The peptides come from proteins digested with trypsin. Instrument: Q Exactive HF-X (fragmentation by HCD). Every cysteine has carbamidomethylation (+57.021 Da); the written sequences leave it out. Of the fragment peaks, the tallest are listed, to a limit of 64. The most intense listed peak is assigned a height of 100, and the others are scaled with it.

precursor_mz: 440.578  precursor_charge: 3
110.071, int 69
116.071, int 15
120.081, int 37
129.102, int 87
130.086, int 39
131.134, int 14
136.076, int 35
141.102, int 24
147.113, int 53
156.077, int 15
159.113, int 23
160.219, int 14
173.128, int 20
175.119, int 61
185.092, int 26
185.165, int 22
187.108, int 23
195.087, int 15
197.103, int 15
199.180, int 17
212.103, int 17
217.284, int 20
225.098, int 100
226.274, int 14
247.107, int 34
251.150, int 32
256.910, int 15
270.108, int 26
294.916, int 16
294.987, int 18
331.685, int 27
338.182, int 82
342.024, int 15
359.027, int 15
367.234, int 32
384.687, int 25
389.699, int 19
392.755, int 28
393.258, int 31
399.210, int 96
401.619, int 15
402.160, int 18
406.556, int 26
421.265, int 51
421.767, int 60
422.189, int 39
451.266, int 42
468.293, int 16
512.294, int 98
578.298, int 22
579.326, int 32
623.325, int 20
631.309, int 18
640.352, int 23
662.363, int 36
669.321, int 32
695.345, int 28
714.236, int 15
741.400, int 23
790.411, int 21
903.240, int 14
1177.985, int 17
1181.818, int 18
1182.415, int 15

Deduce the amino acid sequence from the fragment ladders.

Precursor m/z 440.578, charge 3+, neutral mass 1318.712 Da.

y ions in order from the C-terminus, measured from water plus a proton (19.018):
y1 175.119: +156.101 = R
y3 399.210: +224.091 = a gap, perhaps H + S
y4 512.294: +113.084 = L/I
y5 640.352: +128.058 = Q
y6 741.400: +101.048 = T
Intact peptide (MH+) less the final y ion: 578.32 = an unread stretch

b fragments, read from the N-terminus, starting with one proton (1.007):
b2 225.098: +224.091 = a gap, perhaps H + S
b3 338.182: +113.084 = L/I
b4 451.266: +113.084 = L/I
b5 579.326: +128.060 = Q

That gives [gap 224.091]LLQTQL[gap 224.091]R; these steps do not settle the rest. Any L could be I.

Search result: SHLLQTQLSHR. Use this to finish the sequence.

The gap of 224.091 is SH, calculated 224.091.
The gap of 224.091 is SH, calculated 224.091.
Whole peptide: calculated 1318.711 Da, measured 1318.712.

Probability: 0.99
Ions assigned: 225.10 b2+, 512.29 y4+, 399.21 y3+, 338.18 b3+, 110.07 imm. H, 175.12 y1+, 451.27 b4+, 662.36 b6-H2O+, 579.33 b5+, 331.69 b6-H2O++, 741.40 y6+, 640.35 y5+, 623.33 y5-NH3+, 197.10 a2+